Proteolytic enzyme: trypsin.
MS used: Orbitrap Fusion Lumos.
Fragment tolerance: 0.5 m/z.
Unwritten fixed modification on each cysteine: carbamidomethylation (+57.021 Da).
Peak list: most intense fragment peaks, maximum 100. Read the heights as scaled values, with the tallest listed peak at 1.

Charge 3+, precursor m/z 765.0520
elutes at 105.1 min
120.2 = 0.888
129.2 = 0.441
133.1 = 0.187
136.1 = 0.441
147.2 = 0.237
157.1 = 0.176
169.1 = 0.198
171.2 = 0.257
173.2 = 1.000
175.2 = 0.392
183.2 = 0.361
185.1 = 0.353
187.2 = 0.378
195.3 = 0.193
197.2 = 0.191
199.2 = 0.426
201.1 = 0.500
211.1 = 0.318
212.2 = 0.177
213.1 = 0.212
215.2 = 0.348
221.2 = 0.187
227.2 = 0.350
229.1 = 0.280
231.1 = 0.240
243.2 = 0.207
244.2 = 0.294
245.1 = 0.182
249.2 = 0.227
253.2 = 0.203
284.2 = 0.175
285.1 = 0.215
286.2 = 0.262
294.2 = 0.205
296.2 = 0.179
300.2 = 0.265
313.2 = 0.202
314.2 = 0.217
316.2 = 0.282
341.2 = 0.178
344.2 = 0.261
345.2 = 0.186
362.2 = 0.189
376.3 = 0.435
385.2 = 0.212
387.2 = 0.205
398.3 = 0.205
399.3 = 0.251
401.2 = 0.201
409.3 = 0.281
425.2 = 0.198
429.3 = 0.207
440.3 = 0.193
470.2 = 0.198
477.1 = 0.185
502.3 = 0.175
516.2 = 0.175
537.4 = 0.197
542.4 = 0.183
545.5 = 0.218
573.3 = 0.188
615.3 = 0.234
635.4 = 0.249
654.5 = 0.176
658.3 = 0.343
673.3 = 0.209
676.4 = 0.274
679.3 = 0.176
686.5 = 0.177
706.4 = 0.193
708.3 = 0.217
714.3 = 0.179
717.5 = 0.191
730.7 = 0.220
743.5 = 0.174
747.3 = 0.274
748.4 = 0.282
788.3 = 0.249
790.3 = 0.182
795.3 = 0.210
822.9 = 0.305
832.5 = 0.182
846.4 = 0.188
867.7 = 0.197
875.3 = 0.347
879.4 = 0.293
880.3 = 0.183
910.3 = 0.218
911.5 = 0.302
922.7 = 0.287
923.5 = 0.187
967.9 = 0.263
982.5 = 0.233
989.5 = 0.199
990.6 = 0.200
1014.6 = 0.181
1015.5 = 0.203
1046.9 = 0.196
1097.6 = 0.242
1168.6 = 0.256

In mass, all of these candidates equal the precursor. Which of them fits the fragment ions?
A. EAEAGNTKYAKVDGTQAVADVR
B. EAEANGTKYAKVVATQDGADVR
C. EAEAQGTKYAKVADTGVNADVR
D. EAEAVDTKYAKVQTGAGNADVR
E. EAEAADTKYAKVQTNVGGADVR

A, sequence EAEAGNTKYAKVDGTQAVADVR.

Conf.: high
What each peak is:
| m/z | ion |
|---|---|
| 136.1 | imm Y |
| 157.1 | y1-H2O |
| 173.2 | a2 |
| 175.2 | y1 |
| 201.1 | b2 |
| 401.2 | b4 |
| 673.3 | b7 |
| 832.5 | b16²⁺ |
| 982.5 | y19²⁺ |